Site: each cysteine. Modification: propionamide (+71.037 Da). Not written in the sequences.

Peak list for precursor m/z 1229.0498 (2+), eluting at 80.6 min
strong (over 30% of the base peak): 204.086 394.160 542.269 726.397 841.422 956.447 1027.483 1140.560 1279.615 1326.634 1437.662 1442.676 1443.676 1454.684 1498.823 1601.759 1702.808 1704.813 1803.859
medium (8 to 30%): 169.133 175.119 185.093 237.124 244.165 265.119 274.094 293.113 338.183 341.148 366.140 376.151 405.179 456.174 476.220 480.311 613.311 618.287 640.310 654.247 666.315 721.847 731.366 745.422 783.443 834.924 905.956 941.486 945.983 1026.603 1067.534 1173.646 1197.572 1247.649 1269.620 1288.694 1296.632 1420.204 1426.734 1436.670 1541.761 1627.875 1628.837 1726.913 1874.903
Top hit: TYEMETTFQGELADDLAGFYR
Match probability: 0.99
Mods: none
Precursor error: +0.3 ppm
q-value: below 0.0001
Taxon: Bos taurus
Residues whose order the peaks leave open: T1-Y2, M4-E5, G18-F19
Fragment annotation:
y1	175.12
a2	237.12
b2	265.12
YE internal	293.11
y2	338.18
b3-H2O	376.15
b3	394.16
y4	542.27
y5	613.31
b5	654.25
y6	726.40
y7	841.42
y8	956.45
y9	1027.48
y10	1140.56
y11	1269.62
y12	1326.63
y13-H2O	1436.67
y13-NH3	1437.66
y13	1454.68
y14	1601.76
y15	1702.81
y16	1803.86
Apparently also in the isolation window: IAAFADAAVEPIDFPLAPAYAVPK (2+), giving y2 244.17, y7 745.42, y10 1026.60, y12 1288.69, y14 1498.82, y15 1627.88

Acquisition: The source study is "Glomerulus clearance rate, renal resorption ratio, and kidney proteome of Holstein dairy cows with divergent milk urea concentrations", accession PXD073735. The sample is from Bos taurus. Experimental condition: strain: German Holstein; material: kidney cortex and medulla; medium: total mixed ration, 15% crude protein. Cleavage enzyme: trypsin. Instrument of acquisition: Q Exactive HF.